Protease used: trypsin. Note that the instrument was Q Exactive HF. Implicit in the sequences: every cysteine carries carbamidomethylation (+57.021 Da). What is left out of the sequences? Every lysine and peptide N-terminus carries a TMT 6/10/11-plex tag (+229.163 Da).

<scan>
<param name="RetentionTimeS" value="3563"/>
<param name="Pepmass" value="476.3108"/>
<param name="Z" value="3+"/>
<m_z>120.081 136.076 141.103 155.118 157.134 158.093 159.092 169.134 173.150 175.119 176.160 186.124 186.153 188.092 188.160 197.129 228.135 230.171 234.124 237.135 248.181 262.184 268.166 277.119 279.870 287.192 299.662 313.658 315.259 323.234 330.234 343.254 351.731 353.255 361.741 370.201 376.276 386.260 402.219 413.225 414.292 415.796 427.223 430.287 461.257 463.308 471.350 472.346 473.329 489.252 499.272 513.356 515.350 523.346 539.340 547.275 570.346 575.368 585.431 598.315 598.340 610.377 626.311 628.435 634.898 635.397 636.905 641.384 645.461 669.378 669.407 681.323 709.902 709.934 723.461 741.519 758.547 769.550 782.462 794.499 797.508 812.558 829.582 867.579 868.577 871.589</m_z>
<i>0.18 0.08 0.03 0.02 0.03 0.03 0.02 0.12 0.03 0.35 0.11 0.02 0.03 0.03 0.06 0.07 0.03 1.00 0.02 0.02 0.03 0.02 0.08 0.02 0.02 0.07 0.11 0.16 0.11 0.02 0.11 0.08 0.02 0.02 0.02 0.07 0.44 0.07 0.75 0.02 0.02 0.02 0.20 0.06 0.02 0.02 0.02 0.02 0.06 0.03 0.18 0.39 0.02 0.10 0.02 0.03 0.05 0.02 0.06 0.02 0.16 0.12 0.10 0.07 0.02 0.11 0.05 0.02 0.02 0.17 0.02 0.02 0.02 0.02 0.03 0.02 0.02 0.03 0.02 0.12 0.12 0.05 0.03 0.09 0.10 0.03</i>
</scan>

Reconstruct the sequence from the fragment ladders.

The neutral mass of the precursor (m/z 476.3108, 3+) is 1425.911 Da.

The y-ion series, read from the C-terminus, with a start of 19.018 (water plus a proton):
y1 175.119: +156.101 = R
y3 645.461: +470.342 = a mass that would fit K(+229.16) + L/I
y4 758.547: +113.086 = L/I
y5 829.582: +71.035 = A
From the final y ion to the whole peptide (MH+): 597.34 = a stretch that the mass alone does not identify

Here is the b series, read from the N-terminus and starting from a proton (1.007):
b1 287.192: +286.185 = G with the terminal +229.16
b2 402.219: +115.027 = D
b3 499.272: +97.053 = P
b4 598.340: +99.068 = V
b5 669.378: +71.038 = A
b6 782.462: +113.084 = L/I
Taking water and the last b ion from MH+ leaves 626.45 = a stretch that the mass alone does not identify

Sequence with mass gaps: GDPVAL(470.342 Da)R. Any L could be I.

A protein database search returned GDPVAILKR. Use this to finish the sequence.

- LK(+229.16): calculated 470.342, observed 470.342
The peptide's calculated mass is 1425.907 Da.

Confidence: 99%
Peak assignments:
158.093 → y1-17
175.119 → y1
230.171 → whole tag
268.166 → internal-PVA
287.192 → b1
323.234 → y3(2+)
402.219 → b2
499.272 → b3
513.356 → y7(2+)
515.350 → y2-17
570.346 → a4
598.340 → b4
628.435 → y3-17
641.384 → a5
645.461 → y3
669.378 → b5
741.519 → y4-17
758.547 → y4
782.462 → b6
812.558 → y5-17
829.582 → y5